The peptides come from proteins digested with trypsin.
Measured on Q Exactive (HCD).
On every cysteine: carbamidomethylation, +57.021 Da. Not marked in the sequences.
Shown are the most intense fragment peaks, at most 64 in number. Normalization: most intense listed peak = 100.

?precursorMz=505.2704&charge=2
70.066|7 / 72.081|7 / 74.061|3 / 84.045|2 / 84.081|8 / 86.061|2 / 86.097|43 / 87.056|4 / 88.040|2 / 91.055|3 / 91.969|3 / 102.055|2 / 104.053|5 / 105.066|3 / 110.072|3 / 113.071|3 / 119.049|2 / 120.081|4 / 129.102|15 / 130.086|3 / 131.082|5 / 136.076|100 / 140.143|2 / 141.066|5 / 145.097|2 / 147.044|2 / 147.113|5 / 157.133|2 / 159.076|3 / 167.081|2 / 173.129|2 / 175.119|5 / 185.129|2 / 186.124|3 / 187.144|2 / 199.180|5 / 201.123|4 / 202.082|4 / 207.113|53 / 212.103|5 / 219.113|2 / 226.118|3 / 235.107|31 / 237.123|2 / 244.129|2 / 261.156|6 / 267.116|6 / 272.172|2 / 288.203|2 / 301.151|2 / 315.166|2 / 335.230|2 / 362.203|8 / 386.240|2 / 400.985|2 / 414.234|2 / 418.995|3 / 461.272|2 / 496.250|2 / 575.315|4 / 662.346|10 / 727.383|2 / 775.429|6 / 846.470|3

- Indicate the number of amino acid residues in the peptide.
  It contains 9 residues.

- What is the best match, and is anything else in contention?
  YALSNVTNK
Confidence: very strong

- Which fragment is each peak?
  72.08 [imm(V)]; 74.06 [imm(T)]; 84.08 [imm(K-17)]; 86.10 [imm(L/I)]; 87.06 [imm(N)]; 129.10 [y1-18]; 130.09 [y1-17]; 136.08 [imm(Y)]; 147.11 [y1]; 157.13 [internal AL-28]; 173.13 [internal LS-28]; 185.13 [internal AL]; 201.12 [internal LS]; 202.08 [internal SN]; 207.11 [a2]; 235.11 [b2]; 244.13 [y2-17]; 261.16 [y2]; 301.15 [internal SNV]; 315.17 [internal LSN]; 362.20 [y3]; 414.23 [internal LSNV]; 461.27 [y4]; 575.32 [y5]; 662.35 [y6]; 775.43 [y7]; 846.47 [y8]

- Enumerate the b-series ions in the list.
  b2.

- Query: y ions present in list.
  y1, y2, y3, y4, y5, y6, y7 and y8.

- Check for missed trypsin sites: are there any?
  No.